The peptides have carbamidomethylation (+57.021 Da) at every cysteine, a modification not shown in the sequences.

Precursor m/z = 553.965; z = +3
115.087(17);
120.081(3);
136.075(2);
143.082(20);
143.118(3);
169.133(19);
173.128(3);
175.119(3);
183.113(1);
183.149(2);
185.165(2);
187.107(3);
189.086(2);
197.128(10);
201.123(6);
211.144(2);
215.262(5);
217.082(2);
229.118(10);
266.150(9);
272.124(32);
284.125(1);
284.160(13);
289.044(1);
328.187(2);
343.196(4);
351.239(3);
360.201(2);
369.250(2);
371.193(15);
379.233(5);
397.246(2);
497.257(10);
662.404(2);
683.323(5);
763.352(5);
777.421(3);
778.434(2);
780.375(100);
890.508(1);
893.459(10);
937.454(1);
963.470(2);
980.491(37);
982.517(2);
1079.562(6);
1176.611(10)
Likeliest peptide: (carb)-VEVLPVSLPGEHGQR (prob. 0.85)
Monoisotopic mass: 1658.8740 Da | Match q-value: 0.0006 | From protein: Fibronectin (Fn1, P11276) | Measured neutral mass: 1658.873 Da
Fragment annotation: 115.087 a1 | 143.082 b1 | 169.133 int PV-CO | 173.128 int SL-CO | 175.119 y1 | 183.113 int SL-H2O | 183.149 int LP-CO | 187.107 int VS | 197.128 int PV | 201.123 int SL | 211.144 int LP | 229.118 int EV | 266.150 int PVS-H2O | 272.124 b2 | 284.125 int PGE | 284.160 int PVS | 343.196 a3 | 360.201 y3 | 371.193 b3 | 397.246 int LPVS | 497.257 y4 | 683.323 y6 | 763.352 y7-NH3 | 780.375 y7 | 893.459 y8 | 963.470 y9-NH3 | 980.491 y9 | 1079.562 y10 | 1176.611 y11

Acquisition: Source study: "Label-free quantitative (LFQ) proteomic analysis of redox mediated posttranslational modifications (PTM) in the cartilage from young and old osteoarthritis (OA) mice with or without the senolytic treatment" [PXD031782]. The sample was prepared from Mus musculus. The sample: strain: C57BL/6; material: knee joint cartilage; health: osteoarthritis (anterior cruciate ligament transection). For digestion, trypsin was used. Measured on Q Exactive HF.